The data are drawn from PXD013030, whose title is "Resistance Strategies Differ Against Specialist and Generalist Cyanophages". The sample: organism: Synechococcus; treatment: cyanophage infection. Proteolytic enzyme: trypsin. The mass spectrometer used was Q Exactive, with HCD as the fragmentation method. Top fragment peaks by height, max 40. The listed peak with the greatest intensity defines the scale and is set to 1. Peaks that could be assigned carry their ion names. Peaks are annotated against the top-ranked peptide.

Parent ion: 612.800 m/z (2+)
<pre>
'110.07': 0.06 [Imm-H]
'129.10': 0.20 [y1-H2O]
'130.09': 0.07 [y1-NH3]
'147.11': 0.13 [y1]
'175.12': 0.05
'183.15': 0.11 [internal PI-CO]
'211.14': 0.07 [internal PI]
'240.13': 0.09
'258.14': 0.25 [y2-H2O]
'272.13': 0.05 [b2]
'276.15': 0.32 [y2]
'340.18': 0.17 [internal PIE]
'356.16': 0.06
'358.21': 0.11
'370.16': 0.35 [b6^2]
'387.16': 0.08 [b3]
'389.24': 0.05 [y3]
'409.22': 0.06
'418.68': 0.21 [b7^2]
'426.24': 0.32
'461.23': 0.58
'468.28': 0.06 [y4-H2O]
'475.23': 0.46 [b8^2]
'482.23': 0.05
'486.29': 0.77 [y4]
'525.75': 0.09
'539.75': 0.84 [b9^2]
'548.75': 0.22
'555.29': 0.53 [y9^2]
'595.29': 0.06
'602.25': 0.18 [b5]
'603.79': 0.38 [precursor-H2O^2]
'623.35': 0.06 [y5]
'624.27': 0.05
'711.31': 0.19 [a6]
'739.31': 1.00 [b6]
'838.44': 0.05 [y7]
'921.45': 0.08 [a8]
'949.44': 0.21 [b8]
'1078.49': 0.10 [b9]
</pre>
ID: DRDSQHPIEK
Assignment confidence: very high, 99%
PTMs: none; Molecular formula: C50H81N17O19; Explained intensity: 80%; Bond coverage: 8 of 9